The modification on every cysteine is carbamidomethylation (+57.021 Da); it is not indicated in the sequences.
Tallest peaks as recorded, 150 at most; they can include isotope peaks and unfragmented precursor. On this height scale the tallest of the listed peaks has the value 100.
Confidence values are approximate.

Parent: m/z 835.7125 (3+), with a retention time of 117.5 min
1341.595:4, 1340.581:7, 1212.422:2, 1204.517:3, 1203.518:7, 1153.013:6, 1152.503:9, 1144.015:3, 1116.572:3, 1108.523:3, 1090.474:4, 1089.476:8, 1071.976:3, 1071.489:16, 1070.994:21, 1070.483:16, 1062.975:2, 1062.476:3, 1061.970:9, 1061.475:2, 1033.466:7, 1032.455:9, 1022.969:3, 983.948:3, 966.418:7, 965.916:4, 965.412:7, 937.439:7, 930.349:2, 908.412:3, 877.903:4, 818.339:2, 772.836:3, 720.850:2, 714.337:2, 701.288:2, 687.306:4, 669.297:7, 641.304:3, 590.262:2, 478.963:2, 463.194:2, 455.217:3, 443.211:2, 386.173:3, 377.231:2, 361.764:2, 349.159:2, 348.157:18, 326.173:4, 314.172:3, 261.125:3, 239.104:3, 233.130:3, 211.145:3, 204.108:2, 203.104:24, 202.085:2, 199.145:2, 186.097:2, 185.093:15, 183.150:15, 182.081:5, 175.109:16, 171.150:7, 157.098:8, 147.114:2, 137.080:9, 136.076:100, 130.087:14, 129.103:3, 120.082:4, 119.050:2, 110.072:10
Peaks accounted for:
182.081,y1+ +Y
239.104,y2+ +G
386.173,y3+ +F
701.288,y6+ +NSN
1032.455,y9+ +PPH
1089.476,y10+ +G
1203.518,y11+ +N
1340.581,y12+ +H
965.412,y17++
1070.483,y19++ +PI
203.104,b2+ +TT
1061.475,y19-H2O++
1061.970,y19-NH3++
185.093,b2-H2O+
348.157,b3-H2O+
175.109,a2+
183.150,int PI-CO
211.145,int PI
233.130,int YP-CO
261.125,int YP
326.173,int PID
349.159,int PHN
455.217,int PIDE
463.194,int NSNF
687.306,int PIDETM
110.072,imm(H)
120.082,imm(F)
136.076,imm(Y)
137.080,imm(Y) iso1
186.097,b2-H2O+ iso1
204.108,b2+ iso1
965.916,y17++ iso1
966.418,y17++ iso2
1033.466,y9+ iso1
1062.476,y19-NH3++ iso1
1062.975,y19-NH3++ iso2
1070.994,y19++ iso1
1071.489,y19++ iso2
1090.474,y10+ iso1
1204.517,y11+ iso1
1341.595,y12+ iso1
Call: TTYPIDETMIHNGPPHNSNFGY
Confidence in the match: very strong
Alternative assignments: none in contention
Modified residues: none; Calculated monoisotopic mass: 2504.1067 Da; Error: +3.6 ppm; Share of listed intensity explained: 76%; Backbone bonds with an ion: 11 of 21; Protein's organism: Homo sapiens

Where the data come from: The sample under study is from Homo sapiens. Precursors were fragmented using HCD.